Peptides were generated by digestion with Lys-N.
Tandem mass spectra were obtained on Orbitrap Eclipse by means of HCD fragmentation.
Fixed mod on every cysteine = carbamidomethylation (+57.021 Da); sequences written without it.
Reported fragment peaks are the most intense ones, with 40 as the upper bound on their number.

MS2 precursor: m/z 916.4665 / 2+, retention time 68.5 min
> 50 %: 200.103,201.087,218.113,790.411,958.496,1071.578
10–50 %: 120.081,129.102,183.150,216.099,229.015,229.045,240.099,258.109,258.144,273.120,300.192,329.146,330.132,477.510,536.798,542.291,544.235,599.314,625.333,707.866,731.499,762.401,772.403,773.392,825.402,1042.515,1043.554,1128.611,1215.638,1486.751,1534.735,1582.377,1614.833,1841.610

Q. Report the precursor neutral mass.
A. The neutral mass is 1830.918 Da, from (m/z − 1.00728) × 2.

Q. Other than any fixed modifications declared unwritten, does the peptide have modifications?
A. No reportable modification.

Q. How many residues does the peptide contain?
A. The peptide is 18 residues long.

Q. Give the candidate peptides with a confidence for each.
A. KEQGVTFPAIGSQAAEQA, almost certain

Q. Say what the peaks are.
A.
218.11  y2
1042.52  y11
258.14  b2
542.29  b5
790.41  b7
958.50  b9
1071.58  b10
1128.61  b11
1215.64  b12
707.87  b14^2+
1614.83  b16
200.10  y2-H2O
201.09  y2-NH3
329.15  y3-H2O
330.13  y3-NH3
625.33  b6-H2O
772.40  b7-H2O
773.39  b7-NH3
599.31  b12-H2O^2+
216.10  internal SQ
240.10  internal EQ-H2O
258.11  internal EQ
273.12  internal GSQ
120.08  imm F

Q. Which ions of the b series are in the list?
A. b2, b5, b7, b9, b10, b11, b12, b14 and b16.

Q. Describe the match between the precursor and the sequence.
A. Against the calculated m/z of 916.4629, the error is +4.0 ppm.